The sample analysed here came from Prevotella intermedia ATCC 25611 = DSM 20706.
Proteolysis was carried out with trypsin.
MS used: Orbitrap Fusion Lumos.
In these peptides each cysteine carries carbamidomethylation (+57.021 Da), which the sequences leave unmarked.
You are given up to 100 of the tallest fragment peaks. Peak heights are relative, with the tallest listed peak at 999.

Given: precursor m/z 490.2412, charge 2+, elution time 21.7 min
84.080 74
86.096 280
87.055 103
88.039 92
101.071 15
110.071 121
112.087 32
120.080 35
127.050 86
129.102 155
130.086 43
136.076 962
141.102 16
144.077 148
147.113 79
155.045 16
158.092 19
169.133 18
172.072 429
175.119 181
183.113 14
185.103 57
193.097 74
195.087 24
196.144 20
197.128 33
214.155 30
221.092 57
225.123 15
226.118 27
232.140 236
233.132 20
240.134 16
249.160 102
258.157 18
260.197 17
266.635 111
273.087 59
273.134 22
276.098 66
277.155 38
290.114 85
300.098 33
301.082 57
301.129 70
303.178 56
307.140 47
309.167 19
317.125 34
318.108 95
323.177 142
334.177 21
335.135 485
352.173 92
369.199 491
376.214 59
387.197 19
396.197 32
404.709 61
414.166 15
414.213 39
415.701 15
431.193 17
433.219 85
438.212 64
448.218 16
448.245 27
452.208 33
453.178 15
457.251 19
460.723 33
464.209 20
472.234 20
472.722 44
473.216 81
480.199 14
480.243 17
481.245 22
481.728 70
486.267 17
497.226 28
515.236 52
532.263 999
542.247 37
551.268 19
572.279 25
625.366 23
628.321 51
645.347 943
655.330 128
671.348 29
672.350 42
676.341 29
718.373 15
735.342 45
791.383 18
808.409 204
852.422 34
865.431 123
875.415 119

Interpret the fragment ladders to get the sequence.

For precursor m/z 490.2412 and charge 2+: neutral mass 978.468 Da.

Reading from the C-terminal end, the y series starts at water plus a proton (19.018):
y1 175.119: +156.101 = R
y2 232.140: +57.021 = G
y3 369.199: +137.059 = H
y4 532.263: +163.064 = Y
y5 645.347: +113.084 = L/I
y6 808.409: +163.062 = Y
y7 865.431: +57.022 = G
From the final y ion to the full peptide (MH+): 114.04 = N

Reading the b ions from the N-terminus, with a proton (1.007) as the start:
b2 172.072: +171.065 = a gap that may be G + N (this step gives no order)
b3 335.135: +163.063 = Y
b4 448.218: +113.083 = L/I

NGYLYHGR, calculated mass 978.467 Da, is the peptide that was matched. Note that the steps do not separate L from I.

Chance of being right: 99%
Interpreted peaks: y4+ at 532.263, imm(Y) at 136.076, y5+ at 645.347, y3+ at 369.199, b3+ at 335.135, b2+ at 172.072, imm(L/I) at 86.096, y2+ at 232.140, y6+ at 808.409, y1+ at 175.119, a2+ at 144.077, y5++ at 323.177, y7+ at 865.431, imm(H) at 110.071, y4++ at 266.635, a1+ at 87.055, YL-CO internal at 249.160, b3-NH3+ at 318.108, y3-NH3+ at 352.173, y7++ at 433.219, GY-CO internal at 193.097, precursor-NH3++ at 481.728, YH internal at 301.129, y6++ at 404.709, GY internal at 221.092, y4-NH3+ at 515.236, y5-NH3+ at 628.321, a3+ at 307.140, LYH internal at 414.213, YL internal at 277.155, b3-H2O+ at 317.125, imm(R-NH3) at 112.087, y6-NH3++ at 396.197, HG internal at 195.087, YH-CO internal at 273.134, GYL internal at 334.177, y1-NH3+ at 158.092, y6-NH3+ at 791.383, b4-NH3+ at 431.193, b2-NH3+ at 155.045, b4+ at 448.218